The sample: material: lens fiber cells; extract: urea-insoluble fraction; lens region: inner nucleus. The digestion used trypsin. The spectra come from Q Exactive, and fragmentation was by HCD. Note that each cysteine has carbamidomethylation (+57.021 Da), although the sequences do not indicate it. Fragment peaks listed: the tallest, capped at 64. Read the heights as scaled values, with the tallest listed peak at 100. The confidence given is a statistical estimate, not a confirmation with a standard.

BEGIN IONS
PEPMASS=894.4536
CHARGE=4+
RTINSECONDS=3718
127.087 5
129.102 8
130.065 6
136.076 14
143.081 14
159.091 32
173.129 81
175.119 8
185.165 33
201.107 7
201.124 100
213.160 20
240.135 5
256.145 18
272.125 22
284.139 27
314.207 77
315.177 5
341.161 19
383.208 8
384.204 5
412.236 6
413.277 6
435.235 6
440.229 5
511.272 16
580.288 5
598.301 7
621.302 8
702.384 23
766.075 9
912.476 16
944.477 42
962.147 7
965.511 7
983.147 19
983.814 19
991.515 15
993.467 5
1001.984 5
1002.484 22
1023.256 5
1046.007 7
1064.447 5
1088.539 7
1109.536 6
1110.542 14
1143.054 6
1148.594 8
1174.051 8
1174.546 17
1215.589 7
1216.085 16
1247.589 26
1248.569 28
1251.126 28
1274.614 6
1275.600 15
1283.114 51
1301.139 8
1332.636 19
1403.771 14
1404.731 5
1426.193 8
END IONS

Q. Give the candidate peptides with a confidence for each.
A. {"SIIVSAGPWVAFEQSN(deam)FRGEM(ox)FILEKGEYPR": "probable, 95%"}

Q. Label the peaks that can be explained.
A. y1+ +R = 175.119 | y3+ +YP = 435.235 | y5+ +GE = 621.302 | y8+ +LEK = 991.515 | y15++ = 944.477 | y16++ +N(deam) = 1001.984 | y18++ +QS = 1109.536 | y19++ +E = 1174.051 | y20++ +F = 1247.589 | y21++ +A = 1283.114 | y22++ +V = 1332.636 | y24+++ +PW = 983.147 | b2+ +SI = 201.124 | b3+ +I = 314.207 | b4+ +V = 413.277 | y15-CH4SO++ = 912.476 | y16-NH3++ = 993.467 | y20-CH4SO++ = 1215.589 | y21-NH3++ = 1274.614 | a2+ = 173.129 | int IV-CO = 185.165 | int IV = 213.160 | int PW-CO = 256.145 | int PW = 284.139 | int GPW = 341.161 | int PWV = 383.208 | int GPWV = 440.229 | immonium Y = 136.076 | immonium W = 159.091 | y19++ M+1 = 1174.546 | y20-CH4SO++ M+1 = 1216.085

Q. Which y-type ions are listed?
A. y1, y3, y5, y8, y15, y16, y18, y19, y20, y21, y22 and y24.

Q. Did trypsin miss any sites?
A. 2 missed, following R18 and K26.